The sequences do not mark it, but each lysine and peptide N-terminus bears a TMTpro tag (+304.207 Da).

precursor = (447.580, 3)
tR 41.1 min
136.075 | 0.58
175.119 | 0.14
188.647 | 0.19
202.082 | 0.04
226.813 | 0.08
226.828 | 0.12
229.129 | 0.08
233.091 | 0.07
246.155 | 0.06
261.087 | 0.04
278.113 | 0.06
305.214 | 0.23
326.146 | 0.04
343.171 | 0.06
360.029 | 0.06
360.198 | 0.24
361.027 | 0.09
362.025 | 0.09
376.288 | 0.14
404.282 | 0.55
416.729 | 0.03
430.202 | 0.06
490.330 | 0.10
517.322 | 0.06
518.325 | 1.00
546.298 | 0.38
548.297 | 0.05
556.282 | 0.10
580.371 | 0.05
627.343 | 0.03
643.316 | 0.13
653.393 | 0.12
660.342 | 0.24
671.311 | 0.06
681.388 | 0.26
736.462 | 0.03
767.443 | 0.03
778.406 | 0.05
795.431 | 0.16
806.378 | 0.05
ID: VNYNVSNAR
Confidence: 0.99
Could also be: n/a
Modified residues: only the fixed ones
Molecular formula: C51[13C]7H94N16[15N]2O18
Backbone bonds with an ion: 7 of 8
Protein: DNA-directed RNA polymerase subunit alpha (rpoA, Q6MJ36)
Position in protein: 184-192
Observed mass: 1339.718 Da
Peak labels:
- imm(Y), 136.075
- y1, 175.119
- internal SN, 202.082
- y2-NH3, 229.129
- y2, 246.155
- internal NY, 278.113
- intact tag, 305.214
- y3-NH3, 343.171
- y3, 360.198
- a1, 376.288
- b1, 404.282
- y4-NH3, 430.202
- a2, 490.330
- b2, 518.325
- y5, 546.298
- y6-NH3, 643.316
- a3, 653.393
- y6, 660.342
- b3, 681.388
- b4-NH3, 778.406
- b4, 795.431
- y7-NH3, 806.378

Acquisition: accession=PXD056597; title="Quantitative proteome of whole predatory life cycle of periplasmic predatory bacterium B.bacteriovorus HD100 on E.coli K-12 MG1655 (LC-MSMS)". Taxon: Bdellovibrio bacteriovorus HD100. Sample conditions: strain: HD100 and K-12 MG1655; material: cell pellet; genotype: wild type; medium: Ca/HEPES buffer. Protease: trypsin. Instrument for these spectra: Orbitrap Fusion Lumos.